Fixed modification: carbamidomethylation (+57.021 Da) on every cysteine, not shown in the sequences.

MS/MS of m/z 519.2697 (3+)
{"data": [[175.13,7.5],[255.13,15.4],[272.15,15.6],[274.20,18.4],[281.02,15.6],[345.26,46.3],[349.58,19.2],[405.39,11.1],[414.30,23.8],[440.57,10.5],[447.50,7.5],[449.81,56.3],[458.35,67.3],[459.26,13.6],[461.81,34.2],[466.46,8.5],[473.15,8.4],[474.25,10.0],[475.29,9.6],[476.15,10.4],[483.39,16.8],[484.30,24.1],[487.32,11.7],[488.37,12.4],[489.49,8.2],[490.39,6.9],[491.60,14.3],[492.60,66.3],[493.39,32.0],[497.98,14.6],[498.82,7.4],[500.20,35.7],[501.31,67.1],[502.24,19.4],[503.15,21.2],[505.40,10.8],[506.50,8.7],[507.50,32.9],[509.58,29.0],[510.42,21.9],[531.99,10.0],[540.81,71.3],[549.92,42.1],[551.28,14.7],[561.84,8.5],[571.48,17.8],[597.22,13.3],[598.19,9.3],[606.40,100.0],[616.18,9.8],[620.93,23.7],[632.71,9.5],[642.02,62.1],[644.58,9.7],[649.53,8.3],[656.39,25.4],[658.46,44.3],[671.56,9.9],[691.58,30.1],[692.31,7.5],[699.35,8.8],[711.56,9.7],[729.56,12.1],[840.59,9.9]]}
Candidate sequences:
1. HLGDQM(ox)EASLLAVR (confident)
Mods: oxidation on M6
Elemental formula: C65H110N20O22S
Mass error: +3.1 ppm
Intensity explained: 39%
Source protein: FYVE and coiled-coil domain-containing protein 1 (FYCO1, Q9BQS8)
Protein positions: 672-685
Protein's organism: Homo sapiens
Marked peaks: 606.40 [b(11) 2+], 458.35 [y(4)], 642.02 [b(12) 2+], 449.81 [b(8) 2+], 345.26 [y(3)], 658.46 [y(6)], 549.92 [b(10) 2+], 691.58 [b(13) 2+], 414.30 [b(7) 2+], 274.20 [y(2)], 571.48 [y(5)], 551.28 [b(5)], 459.26 [y(4) iso1], 729.56 [y(7)], 175.13 [y(1)]

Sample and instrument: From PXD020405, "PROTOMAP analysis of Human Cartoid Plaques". This sample is of Homo sapiens origin. Experimental condition: material: carotid atherosclerotic plaque tissue; clinical group: carotid atherosclerosis; method: SDS-PAGE in-gel tryptic digest, label-free LC-MS/MS; fraction: gel band 2. The digest was prepared with trypsin. Precursor fragmentation: CID. Fragments were measured at unit resolution, so match them within 0.5 m/z.